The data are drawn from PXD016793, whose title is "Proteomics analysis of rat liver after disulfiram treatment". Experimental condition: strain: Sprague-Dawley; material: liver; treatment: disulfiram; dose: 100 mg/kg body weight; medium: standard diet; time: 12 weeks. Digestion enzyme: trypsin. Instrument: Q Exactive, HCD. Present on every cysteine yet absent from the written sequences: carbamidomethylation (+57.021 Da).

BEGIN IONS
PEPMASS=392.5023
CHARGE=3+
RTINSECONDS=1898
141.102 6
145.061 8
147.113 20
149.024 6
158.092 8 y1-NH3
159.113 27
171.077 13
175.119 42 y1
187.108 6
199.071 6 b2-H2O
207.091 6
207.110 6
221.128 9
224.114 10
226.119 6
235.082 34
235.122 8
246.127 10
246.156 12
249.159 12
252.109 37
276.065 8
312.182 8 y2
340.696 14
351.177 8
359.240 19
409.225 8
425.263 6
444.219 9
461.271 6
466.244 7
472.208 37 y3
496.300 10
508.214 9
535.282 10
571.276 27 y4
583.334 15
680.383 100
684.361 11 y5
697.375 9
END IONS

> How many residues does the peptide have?
The peptide is 9 residues long.

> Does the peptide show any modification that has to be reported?
None.

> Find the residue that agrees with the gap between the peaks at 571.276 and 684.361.
The gap equals 113.085 and corresponds to leucine or isoleucine (L/I), which has a residue mass of 113.084.

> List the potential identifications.
ESDCLVCHR
Match probability: 0.99

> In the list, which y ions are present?
y1, y2, y3, y4 and y5.

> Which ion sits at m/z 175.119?
m/z 175.119 is labelled y1, which refers to the last residue (R), charge 1+.

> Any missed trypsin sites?
None were missed.